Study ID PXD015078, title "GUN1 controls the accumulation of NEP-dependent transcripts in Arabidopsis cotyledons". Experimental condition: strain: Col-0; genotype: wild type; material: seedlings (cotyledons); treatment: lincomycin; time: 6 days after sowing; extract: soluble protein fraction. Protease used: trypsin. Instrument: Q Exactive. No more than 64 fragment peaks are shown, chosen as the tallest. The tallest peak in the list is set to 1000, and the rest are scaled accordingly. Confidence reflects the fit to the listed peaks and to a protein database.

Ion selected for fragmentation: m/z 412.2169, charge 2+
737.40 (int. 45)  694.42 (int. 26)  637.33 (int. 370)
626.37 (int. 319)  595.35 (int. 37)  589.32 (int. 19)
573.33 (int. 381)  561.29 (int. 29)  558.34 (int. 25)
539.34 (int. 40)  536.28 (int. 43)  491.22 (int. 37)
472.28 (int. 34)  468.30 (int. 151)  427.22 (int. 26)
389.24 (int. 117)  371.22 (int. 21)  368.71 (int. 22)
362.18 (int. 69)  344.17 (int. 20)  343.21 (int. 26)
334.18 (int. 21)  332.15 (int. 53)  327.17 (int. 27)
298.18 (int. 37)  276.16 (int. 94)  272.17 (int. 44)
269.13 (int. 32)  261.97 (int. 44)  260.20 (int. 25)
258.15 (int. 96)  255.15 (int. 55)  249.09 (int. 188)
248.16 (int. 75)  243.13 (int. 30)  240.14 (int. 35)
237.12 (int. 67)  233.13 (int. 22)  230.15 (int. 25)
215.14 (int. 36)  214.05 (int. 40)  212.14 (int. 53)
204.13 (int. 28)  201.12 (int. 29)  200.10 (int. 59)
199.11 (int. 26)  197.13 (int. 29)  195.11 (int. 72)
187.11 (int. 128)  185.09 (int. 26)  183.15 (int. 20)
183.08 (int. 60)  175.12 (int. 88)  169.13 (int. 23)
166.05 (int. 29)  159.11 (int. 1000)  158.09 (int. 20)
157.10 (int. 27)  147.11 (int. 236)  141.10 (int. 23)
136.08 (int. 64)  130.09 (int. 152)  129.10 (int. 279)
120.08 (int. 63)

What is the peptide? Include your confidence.
SVTM(+15.99)IEK (almost certain, 99%)

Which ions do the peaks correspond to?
{"y1-18": 129.10, "y1-17": 130.09, "y1": 147.11, "a2": 159.11, "b2": 187.11, "VT internal": 201.12, "IE-28 internal": 215.14, "IE internal": 243.13, "TM(+15.99) internal": 249.09, "y2-18": 258.15, "y2": 276.16, "TM(+15.99)I-18 internal": 344.17, "TM(+15.99)I internal": 362.18, "y3": 389.24, "y4-64": 472.28, "TM(+15.99)IE internal": 491.22, "y4": 536.28, "y5-64": 573.33, "y5": 637.33}

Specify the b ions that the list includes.
b2.

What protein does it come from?
Pyruvate kinase (At5g63680, Q0WN17), residues 34 to 40 (other genes whose proteins hold it: 1).

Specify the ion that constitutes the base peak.
The m/z 159.11 peak is a2, meaning the first 2 residues (SV), charge 1+, minus CO.